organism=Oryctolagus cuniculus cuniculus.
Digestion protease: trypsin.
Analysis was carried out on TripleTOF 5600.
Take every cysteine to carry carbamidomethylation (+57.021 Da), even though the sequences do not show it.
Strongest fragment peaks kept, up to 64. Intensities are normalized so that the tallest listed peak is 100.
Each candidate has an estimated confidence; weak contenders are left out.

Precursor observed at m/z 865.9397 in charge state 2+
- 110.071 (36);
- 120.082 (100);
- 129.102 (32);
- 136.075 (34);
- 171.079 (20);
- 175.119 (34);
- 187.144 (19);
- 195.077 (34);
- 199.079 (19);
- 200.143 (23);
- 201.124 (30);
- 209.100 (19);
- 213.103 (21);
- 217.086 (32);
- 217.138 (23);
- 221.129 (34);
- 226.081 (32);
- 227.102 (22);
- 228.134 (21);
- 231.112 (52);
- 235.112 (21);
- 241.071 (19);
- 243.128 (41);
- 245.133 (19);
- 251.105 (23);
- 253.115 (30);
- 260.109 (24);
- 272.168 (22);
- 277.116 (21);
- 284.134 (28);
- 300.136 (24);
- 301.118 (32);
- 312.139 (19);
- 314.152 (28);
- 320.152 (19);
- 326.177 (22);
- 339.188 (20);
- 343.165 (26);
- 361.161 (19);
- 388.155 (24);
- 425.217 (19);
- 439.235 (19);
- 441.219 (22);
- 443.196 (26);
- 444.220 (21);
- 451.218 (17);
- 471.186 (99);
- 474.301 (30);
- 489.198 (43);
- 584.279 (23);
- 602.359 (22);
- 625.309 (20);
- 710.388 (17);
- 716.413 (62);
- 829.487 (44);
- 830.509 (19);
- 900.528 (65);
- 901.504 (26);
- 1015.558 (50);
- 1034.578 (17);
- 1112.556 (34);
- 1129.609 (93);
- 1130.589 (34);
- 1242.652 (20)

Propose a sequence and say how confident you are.
[Gln->pyro-Glu]-QEFTLNDALNQSLVR - 99%

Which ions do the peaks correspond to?
imm F = 120.08; y1 = 175.12; b3 = 388.16; b4-H2O = 471.19; y4 = 474.30; b4 = 489.20; b5-H2O = 584.28; y5 = 602.36; y6 = 716.41; y7 = 829.49; y8 = 900.53; y9 = 1015.56; y10-NH3 = 1112.56; y10 = 1129.61